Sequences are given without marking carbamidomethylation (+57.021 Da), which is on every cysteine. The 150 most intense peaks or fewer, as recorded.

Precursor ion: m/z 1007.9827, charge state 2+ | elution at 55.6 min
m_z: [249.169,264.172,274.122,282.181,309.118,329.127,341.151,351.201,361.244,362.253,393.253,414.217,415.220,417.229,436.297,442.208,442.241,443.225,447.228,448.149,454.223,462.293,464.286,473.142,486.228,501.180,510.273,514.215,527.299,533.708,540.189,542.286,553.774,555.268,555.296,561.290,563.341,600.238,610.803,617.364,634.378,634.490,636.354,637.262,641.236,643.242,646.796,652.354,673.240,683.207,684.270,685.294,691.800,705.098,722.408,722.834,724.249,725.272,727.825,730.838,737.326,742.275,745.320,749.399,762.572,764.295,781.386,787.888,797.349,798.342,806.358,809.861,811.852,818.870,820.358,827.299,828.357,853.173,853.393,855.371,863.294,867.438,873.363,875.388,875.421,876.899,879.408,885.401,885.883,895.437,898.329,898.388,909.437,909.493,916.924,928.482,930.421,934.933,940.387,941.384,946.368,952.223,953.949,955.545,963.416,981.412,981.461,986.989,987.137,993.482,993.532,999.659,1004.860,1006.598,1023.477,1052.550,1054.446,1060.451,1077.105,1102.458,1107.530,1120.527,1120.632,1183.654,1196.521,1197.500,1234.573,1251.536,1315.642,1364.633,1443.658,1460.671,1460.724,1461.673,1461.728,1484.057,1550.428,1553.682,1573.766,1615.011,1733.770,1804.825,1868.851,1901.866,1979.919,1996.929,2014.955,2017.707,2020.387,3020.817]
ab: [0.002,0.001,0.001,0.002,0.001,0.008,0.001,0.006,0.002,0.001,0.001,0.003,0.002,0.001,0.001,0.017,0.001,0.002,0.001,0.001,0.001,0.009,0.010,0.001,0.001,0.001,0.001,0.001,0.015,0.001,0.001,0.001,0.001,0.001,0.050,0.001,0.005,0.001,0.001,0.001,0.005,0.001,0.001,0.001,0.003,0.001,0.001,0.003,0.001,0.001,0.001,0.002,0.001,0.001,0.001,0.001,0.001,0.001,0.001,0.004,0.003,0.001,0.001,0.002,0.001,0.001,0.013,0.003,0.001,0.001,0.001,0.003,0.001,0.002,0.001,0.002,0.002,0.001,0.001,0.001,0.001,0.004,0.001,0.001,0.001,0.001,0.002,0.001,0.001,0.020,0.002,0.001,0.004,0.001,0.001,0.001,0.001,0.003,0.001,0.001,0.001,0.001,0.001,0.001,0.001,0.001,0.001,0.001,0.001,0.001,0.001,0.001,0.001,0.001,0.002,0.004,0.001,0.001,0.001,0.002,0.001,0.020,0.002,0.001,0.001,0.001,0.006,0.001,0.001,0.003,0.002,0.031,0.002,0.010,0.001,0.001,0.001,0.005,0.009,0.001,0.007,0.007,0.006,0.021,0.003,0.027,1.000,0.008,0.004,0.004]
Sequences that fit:
  LPACLPENPNCDATTLTK	90%
Modified residues: only the fixed ones
Precursor mass error: +0.4 ppm
Bonds covered: 16 of 17
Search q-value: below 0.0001
Fragment annotation: 264.17 is b_3-H2O; 282.18 is b_3; 361.24 is y_3; 414.22 is a_4; 442.21 is b_4; 462.29 is y_4; 527.30 is a_5; 555.30 is b_5; 563.34 is y_5; 634.38 is y_6; 652.35 is b_6; 730.84 is y_13²⁺; 749.40 is y_7; 781.39 is b_7; 867.44 is a_8; 895.44 is b_8; 909.44 is y_8; 1023.48 is y_9; 1120.53 is y_10; 1234.57 is y_11; 1443.66 is y_13-NH3; 1460.67 is y_13; 1461.67 is y_13+i; 1553.68 is b_14; 1573.77 is y_14; 1733.77 is y_15; 1804.83 is y_16; 1868.85 is b_17; 1901.87 is y_17; 2014.96 is parent

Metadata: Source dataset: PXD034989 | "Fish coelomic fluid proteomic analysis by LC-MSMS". The proteins had been digested by trypsin. The instrument was timsTOF Pro.